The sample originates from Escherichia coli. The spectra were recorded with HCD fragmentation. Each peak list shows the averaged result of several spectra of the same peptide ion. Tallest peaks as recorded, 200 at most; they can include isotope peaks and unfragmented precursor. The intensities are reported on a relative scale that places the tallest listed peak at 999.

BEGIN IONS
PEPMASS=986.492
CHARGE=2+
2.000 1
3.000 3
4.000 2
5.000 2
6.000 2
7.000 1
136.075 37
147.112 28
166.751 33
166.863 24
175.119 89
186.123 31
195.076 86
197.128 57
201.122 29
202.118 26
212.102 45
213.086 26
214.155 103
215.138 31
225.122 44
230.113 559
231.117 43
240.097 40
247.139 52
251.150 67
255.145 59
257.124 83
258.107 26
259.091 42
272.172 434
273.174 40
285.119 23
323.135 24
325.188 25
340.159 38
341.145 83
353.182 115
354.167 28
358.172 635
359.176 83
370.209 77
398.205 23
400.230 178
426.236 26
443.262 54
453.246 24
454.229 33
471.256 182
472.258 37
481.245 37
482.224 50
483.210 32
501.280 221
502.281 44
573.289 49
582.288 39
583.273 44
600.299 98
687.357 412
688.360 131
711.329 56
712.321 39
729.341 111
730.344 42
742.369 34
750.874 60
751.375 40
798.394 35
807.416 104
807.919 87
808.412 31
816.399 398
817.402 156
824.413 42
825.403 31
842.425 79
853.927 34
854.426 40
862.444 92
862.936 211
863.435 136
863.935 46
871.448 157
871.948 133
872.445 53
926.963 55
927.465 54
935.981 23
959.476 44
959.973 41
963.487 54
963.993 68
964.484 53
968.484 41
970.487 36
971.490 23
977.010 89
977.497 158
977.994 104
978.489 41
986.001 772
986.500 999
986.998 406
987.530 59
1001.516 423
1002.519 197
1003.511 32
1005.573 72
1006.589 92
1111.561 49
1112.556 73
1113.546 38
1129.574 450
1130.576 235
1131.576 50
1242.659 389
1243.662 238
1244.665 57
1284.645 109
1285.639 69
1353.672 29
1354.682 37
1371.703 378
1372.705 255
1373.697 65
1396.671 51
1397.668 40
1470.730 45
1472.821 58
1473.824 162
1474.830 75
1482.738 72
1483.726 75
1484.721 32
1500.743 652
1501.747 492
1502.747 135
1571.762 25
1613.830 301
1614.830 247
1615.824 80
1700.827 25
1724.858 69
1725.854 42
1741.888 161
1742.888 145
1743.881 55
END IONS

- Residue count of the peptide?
  Number of residues: 15.

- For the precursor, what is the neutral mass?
  Applying (m/z − 1.00728) × 2 yields 1970.969 Da.

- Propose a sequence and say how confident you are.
  TQQIEELQK(+58.01)EWTQPR (99%)

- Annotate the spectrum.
  175.119 y1
272.172 y2
400.230 y3
501.280 y4
687.357 y5
816.399 y6
230.113 b2
358.172 b3
471.256 b4
600.299 b5
729.341 b6
842.425 b7
970.487 b8
1700.827 b13
255.145 y2-NH3
798.394 y6-H2O
1112.556 y8-H2O
1354.682 y10-H2O
1483.726 y11-H2O
742.369 y11-H2O(2+)
1724.858 y13-H2O
862.936 y13-H2O(2+)
926.963 y14-H2O(2+)
212.102 b2-H2O
213.086 b2-NH3
340.159 b3-H2O
341.145 b3-NH3
453.246 b4-H2O
454.229 b4-NH3
582.288 b5-H2O
583.273 b5-NH3
711.329 b6-H2O
712.321 b6-NH3
824.413 b7-H2O
825.403 b7-NH3
202.118 a2
443.262 a4
986.500 prec(2+)
257.124 int. QQ
259.091 int. EE
370.209 int. QQI
231.117 b2+i
273.174 y2+i
359.176 b3+i
472.258 b4+i
502.281 y4+i
688.360 y5+i
730.344 b6+i
817.402 y6+i
863.435 y13-H2O(2+)+i
863.935 y13-H2O(2+)+2i
927.465 y14-H2O(2+)+i
971.490 b8+i
986.998 prec(2+)+i
1113.546 y8-H2O+i
1484.721 y11-H2O+i
1725.854 y13-H2O+i

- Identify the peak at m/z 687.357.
  m/z 687.357 is y5: the last 5 residues (WTQPR), charge 1+.

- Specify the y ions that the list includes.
  y1, y2, y3, y4, y5 and y6.